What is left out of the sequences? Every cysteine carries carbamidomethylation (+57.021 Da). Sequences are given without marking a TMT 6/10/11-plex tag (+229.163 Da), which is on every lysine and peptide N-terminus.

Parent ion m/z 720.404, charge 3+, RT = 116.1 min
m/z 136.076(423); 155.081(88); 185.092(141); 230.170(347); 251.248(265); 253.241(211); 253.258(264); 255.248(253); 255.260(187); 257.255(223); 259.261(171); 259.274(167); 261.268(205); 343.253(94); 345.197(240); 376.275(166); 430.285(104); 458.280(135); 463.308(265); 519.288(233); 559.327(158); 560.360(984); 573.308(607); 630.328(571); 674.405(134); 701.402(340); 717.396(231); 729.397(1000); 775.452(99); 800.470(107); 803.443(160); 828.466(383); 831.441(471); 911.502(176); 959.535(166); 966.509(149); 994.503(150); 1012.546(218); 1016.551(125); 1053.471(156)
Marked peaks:
y1+: 376.28
y2+: 463.31
y3+: 560.36
y4+: 674.41
y5+: 775.45
y7+: 959.54
y8+: 1016.55
b1+: 345.20
b2+: 458.28
b3+: 573.31
b4+: 630.33
b5+: 729.40
b6+: 828.47
b7-H2O+: 911.50
b8-H2O+: 1012.55
a2+: 430.29
a5+: 701.40
a6+: 800.47
internal-GP: 155.08
internal-PS: 185.09
intact tag: 230.17
Assignment: DIN(deam)GVVTTIGPSTNPSK (prob. 0.99)
Chemical formula: C88[13C]8H161N21[15N]2O32
Calculated monoisotopic mass: 2158.1887 Da
Intensity explained: 61%
Protein match: Hemicentin (MGAL_10B047027, A0A8B6FU41)
Position in protein: 68-84
Species: Mytilus galloprovincialis
Observed mass: 2158.190 Da

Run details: Material from Mytilus galloprovincialis was analysed. The sample: material: oocytes; multiplexed conditions: seawater control, DMSO 1.5 M, ethylene glycol 1.5 M, each cryoprotectant with flash freezing or monitored slow freezing; fraction: 3. Proteolysis was carried out with trypsin. The mass spectrometer used for acquisition was LTQ Orbitrap Elite.